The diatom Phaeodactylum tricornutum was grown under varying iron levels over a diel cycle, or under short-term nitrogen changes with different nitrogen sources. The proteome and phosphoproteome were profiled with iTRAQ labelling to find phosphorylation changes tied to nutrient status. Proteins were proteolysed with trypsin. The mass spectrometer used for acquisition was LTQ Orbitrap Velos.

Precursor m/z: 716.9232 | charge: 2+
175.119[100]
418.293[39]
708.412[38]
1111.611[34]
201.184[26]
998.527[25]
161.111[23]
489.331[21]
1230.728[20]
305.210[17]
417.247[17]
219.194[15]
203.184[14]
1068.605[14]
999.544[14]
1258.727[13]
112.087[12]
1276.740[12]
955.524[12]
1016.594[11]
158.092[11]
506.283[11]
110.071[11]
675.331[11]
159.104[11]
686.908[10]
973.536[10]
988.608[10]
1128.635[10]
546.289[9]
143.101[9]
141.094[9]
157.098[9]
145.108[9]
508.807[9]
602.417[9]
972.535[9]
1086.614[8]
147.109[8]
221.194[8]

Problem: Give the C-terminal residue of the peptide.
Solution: It is arginine (R).

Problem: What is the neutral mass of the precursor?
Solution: Computed: 1431.832 Da. Method: (m/z − 1.00728) × 2.

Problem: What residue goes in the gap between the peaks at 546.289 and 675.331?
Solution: The separation is 129.042, consistent with glutamate (E) at residue mass 129.043.

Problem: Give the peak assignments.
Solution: y1 +R (175.119) | y3 +IE (417.247) | y4 +E (546.289) | y5 +E (675.331) | b1 +[iTRAQ8plex]-I (418.293) | b2 +A (489.331) | b3 +I (602.417) | b6 +REE (1016.594) | b6(2+) (508.807) | b8 +IE (1258.727) | y1-NH3 (158.092) | y8-NH3 (998.527) | a6 (988.608) | a8 (1230.728) | p-NH3(2+) (708.412) | immonium R-NH3 (112.087) | tag ion (305.210)

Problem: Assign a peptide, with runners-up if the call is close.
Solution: [iTRAQ8plex]-IAIREEIER, 99%

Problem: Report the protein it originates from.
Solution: Cell division cycle protein 48 (hCdc48, B5Y3R0), residues 694 to 702.

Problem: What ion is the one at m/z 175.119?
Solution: For m/z 175.119, the assignment is y1: the last residue (R), charge 1+.

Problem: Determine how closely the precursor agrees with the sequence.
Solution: m/z calculated: 716.9249. Resulting error: -2.4 ppm.

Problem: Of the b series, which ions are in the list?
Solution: b1, b2, b3, b6 and b8.